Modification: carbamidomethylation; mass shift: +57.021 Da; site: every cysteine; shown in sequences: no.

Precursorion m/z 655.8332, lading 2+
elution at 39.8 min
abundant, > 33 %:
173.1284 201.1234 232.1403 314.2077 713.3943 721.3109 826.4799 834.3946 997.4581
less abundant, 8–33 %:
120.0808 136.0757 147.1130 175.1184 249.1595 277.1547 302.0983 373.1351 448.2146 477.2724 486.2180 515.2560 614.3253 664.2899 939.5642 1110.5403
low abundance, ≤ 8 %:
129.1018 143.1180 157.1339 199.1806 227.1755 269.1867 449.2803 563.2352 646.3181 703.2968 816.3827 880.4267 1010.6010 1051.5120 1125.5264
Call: SLLYIGTDTN(+0.98)GR (prob. 99%)
Molecular formula: C56H91N15O21 | Theoretical neutral mass: 1309.6514 Da | Error: +0.3 ppm | Bonds covered: 8 of 11 | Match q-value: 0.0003 | Measured neutral mass: 1309.652 Da | Order not fixed by the main ion series: S1-L2, T7-D8, T9-N10
Fragment ions: 175.12 y1+, 232.14 y2+, 448.21 y4+, 664.29 y6+, 721.31 y7+, 834.39 y8+, 997.46 y9+, 1110.54 y10+, 201.12 b2+, 314.21 b3+, 477.27 b4+, 703.30 y7-H2O+, 816.38 y8-H2O+, 173.13 a2+, 199.18 int(LL-CO), 227.18 int(LL), 249.16 int(LY-CO), 277.15 int(LY), 136.08 imm. Y

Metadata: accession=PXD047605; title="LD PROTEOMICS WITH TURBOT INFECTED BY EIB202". This one is from Scophthalmus maximus. Conditions of this sample: material: liver lipid droplets; time: 48 hours post-injection; treatment: PBS injection (control). Peptides were generated by digestion with trypsin. MS instrument: Q Exactive HF | fragmentation: HCD.